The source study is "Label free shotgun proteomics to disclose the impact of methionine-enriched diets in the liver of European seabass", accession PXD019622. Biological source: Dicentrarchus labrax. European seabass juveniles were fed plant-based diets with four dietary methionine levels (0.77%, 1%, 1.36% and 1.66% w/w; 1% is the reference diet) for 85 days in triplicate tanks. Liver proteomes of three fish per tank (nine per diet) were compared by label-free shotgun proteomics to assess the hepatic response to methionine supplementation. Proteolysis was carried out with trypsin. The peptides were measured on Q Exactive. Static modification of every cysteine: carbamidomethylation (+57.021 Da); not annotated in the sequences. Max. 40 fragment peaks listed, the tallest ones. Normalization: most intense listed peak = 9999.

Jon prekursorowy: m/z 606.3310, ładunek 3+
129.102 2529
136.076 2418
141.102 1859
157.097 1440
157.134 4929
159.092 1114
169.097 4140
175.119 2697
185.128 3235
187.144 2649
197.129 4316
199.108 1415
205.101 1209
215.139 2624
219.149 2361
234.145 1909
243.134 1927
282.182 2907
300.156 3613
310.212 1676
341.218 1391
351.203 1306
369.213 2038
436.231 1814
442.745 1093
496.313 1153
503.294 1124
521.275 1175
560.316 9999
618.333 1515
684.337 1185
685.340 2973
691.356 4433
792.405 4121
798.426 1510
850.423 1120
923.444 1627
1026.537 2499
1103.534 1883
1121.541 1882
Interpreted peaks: 175.119 (y1), 503.294 (y4), 560.316 (y5), 691.356 (y6), 792.405 (y7), 923.444 (y8), 1121.541 (y10), 215.139 (b2), 496.313 (b5), 1103.534 (y10-H2O), 197.129 (b2-H2O), 310.212 (b3-H2O), 187.144 (a2), 141.102 (int PA-CO), 157.134 (int AL-CO), 169.097 (int PA), 185.128 (int AL), 199.108 (int PT), 282.182 (int LPA), 369.213 (int PALS)
Possible identities:
1) ITLPALSPTMTMGTVQR (90%)
PTMs: none
Backbone bonds with an ion: 9 of 16
Protein's organism: Dicentrarchus labrax
Neutral mass: 1815.971 Da
Order not shown by the fragments: I1-T2, L3-A5, L6-S7, P8-T9, T14-Q16